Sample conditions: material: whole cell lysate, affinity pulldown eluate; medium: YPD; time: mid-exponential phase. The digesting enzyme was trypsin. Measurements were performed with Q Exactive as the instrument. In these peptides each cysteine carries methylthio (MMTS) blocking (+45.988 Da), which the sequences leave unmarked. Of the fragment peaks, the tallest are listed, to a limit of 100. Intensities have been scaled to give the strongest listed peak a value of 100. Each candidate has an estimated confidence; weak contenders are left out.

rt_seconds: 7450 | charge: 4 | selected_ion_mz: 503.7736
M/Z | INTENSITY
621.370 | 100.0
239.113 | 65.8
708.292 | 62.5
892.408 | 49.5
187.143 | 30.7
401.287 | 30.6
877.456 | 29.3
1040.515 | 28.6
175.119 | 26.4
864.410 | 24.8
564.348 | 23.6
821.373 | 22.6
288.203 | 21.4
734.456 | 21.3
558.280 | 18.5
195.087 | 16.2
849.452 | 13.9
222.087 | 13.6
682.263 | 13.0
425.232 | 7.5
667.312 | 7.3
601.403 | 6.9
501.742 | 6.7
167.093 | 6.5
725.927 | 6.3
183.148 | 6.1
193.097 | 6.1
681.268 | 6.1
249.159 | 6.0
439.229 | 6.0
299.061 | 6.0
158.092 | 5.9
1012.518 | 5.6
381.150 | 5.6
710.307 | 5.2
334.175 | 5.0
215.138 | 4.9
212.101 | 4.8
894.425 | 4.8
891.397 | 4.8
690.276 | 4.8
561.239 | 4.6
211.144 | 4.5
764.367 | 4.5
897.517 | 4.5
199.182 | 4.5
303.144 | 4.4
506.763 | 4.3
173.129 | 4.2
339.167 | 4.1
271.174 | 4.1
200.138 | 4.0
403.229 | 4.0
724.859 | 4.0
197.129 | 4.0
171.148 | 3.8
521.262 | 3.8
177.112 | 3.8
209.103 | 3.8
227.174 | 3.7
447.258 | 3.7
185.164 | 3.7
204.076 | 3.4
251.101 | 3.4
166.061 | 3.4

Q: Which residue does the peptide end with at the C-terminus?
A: Arginine [R].

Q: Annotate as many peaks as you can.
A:
- y1 +R, 175.119
- y2 +L, 288.203
- y3 +L, 401.287
- y4 +Y, 564.348
- y5 +G, 621.370
- y6 +L, 734.456
- y7 +Y, 897.517
- b2 +TH, 239.113
- b9^2, 501.742
- b10^2 +I, 558.280
- y1-NH3, 158.092
- y2-NH3, 271.174
- internal YLG, 334.175
- internal IYLG, 447.258
- internal PPSNRD, 667.312

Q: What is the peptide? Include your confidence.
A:
#1 THPPSNRDPIYLGYLLR	0.99

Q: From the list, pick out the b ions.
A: b2, b9 and b10.

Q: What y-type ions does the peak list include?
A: y1, y2, y3, y4, y5, y6 and y7.

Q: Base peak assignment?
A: m/z 621.370, ion y5, the last 5 residues (GYLLR), charge 1+.